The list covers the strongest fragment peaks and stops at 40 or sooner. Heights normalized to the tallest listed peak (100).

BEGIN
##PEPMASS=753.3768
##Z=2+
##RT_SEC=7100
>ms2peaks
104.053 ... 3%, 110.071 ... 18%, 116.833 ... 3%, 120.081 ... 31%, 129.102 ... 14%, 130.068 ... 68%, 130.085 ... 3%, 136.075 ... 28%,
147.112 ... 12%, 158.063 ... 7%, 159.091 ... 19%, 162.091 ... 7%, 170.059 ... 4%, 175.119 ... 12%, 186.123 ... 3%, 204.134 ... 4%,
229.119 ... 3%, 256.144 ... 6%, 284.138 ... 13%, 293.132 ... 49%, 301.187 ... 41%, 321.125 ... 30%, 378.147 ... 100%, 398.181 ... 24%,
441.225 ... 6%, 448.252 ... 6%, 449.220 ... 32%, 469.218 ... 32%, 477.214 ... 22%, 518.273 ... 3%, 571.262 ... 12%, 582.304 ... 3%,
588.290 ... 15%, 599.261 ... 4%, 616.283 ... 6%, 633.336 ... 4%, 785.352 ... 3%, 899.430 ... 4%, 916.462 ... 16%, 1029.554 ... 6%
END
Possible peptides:
#1 [Delta:H(2)C(2)]-MYGVLPWNAFPGK, probability 90%
Modifications: an acetaldehyde adduct on the N-terminus; Precursor mass error: -9.7 ppm; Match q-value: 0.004; Neutral mass: 1504.739 Da; Residues whose order the peaks leave open: P6-W7, N8-A9
Fragment annotation: {"y(1)+": 147.112, "y(2)+": 204.134, "y(3)+": 301.187, "y(4)+": 448.252, "y(6)+": 633.336, "y(8)+": 916.462, "y(9)+": 1029.554, "b(1)+": 158.063, "b(2)+": 321.125, "b(3)+": 378.147, "b(4)+": 477.214, "y(1)-H2O+": 129.102, "y(1)-NH3+": 130.085, "y(2)-H2O+": 186.123, "y(8)-NH3+": 899.430, "a(1)+": 130.068, "a(2)+": 293.132, "a(4)+": 449.220, "internal PW-CO": 256.144, "internal PW": 284.138, "internal PWN": 398.181, "internal PWNA": 469.218, "internal PWNAF": 616.283, "imm. M": 104.053, "imm. F": 120.081, "imm. Y": 136.075, "imm. W": 159.091}

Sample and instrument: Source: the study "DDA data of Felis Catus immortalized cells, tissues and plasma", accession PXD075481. Sample: Felis catus. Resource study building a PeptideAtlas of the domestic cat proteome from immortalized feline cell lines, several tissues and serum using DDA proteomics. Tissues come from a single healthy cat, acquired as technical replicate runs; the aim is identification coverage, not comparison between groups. Recorded for this sample: material: brain tissue; health: healthy. The enzyme used for digestion was trypsin. Instrument used: Q Exactive HF. Fragmentation used: HCD.